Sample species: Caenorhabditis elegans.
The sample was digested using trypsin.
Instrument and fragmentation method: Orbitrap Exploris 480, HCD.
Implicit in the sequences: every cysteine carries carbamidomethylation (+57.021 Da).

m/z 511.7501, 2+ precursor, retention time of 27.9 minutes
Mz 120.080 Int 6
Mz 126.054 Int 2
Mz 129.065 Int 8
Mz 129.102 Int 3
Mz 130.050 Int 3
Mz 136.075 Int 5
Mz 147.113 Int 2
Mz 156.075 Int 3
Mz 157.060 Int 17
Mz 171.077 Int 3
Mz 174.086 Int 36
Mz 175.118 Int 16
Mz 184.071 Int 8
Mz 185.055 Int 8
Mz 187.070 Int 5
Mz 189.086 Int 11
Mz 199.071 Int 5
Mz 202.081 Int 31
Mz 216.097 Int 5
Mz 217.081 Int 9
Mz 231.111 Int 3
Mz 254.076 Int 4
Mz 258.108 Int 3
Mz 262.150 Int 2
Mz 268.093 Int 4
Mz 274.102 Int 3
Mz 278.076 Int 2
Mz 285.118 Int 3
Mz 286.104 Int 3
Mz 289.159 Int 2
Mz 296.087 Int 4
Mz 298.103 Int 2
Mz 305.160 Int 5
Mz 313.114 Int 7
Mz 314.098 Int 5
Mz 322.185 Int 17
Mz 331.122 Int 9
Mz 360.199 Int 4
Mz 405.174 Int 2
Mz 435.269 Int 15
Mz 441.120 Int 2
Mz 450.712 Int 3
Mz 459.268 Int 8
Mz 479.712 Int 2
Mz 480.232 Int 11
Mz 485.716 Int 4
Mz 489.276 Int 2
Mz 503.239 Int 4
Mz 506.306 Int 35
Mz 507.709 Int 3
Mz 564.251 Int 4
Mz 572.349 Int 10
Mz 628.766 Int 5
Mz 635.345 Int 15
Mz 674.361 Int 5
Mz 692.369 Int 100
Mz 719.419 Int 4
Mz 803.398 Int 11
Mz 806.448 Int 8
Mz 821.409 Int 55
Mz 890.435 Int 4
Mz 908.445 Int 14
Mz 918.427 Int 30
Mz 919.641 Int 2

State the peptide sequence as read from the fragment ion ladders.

The precursor is at m/z 511.7501, its charge is 2+, and its neutral mass is 1021.486 Da.

We read the y series from the C-terminus, starting from water plus a proton (19.018):
y1 175.118: +156.100 = R
y2 322.185: +147.067 = F
y3 435.269: +113.084 = L/I
y4 506.306: +71.037 = A
y5 635.345: +129.039 = E
y6 692.369: +57.024 = G
y7 821.409: +129.040 = E
y8 908.445: +87.036 = S
MH+ - last y ion: 114.05 = N

The b ladder begins at 1.007 (a proton) and is read from the N-terminus:
b2 202.081: +201.074 = a gap (could be N + S, in either order)
b3 331.122: +129.041 = E

Sequence matched: NSEGEALFR (theoretical mass 1021.483 Da). Note that the steps do not separate L from I.

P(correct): 0.99
Fragment ions:
120.080  imm(F)
174.086  a(2)
175.118  y(1)
184.071  b(2)-H2O
185.055  b(2)-NH3
187.070  internal EG
189.086  internal SE-CO
199.071  internal SE-H2O
202.081  b(2)
217.081  internal SE
258.108  internal GEA
274.102  internal SEG
305.160  y(2)-NH3
313.114  b(3)-H2O
314.098  b(3)-NH3
322.185  y(2)
331.122  b(3)
435.269  y(3)
489.276  y(4)-NH3
506.306  y(4)
635.345  y(5)
674.361  y(6)-H2O
692.369  y(6)
803.398  y(7)-H2O
821.409  y(7)
890.435  y(8)-H2O
908.445  y(8)